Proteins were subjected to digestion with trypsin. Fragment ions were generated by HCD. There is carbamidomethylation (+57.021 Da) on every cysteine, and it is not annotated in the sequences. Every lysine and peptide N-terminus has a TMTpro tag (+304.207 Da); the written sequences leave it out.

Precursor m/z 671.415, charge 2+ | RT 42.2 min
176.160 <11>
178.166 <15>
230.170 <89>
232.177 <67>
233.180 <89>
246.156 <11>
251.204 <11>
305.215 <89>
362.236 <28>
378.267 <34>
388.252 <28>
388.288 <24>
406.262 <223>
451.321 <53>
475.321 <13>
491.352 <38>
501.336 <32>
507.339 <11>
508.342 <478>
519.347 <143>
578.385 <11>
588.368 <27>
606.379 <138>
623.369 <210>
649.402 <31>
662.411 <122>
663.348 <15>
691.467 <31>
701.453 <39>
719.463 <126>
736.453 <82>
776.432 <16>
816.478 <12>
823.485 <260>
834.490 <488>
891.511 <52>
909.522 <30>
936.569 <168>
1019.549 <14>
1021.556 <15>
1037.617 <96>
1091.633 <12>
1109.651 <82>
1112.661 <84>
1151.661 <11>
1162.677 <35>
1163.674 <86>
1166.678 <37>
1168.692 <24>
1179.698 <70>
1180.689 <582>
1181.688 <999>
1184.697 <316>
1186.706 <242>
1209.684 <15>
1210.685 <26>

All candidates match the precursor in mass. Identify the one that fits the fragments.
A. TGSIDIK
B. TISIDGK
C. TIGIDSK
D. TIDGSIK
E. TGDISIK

B.

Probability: 99%
Fragment annotation: 305.22 = whole tag; 378.27 = a1; 406.26 = b1; 451.32 = y1; 491.35 = a2; 501.34 = b2-H2O; 508.34 = y2; 519.35 = b2; 578.39 = a3; 588.37 = b3-H2O; 606.38 = b3; 623.37 = y3; 662.41 = parent-H2O^2; 691.47 = a4; 701.45 = b4-H2O; 719.46 = b4; 736.45 = y4; 816.48 = b5-H2O; 823.49 = y5; 834.49 = b5; 891.51 = b6; 936.57 = y6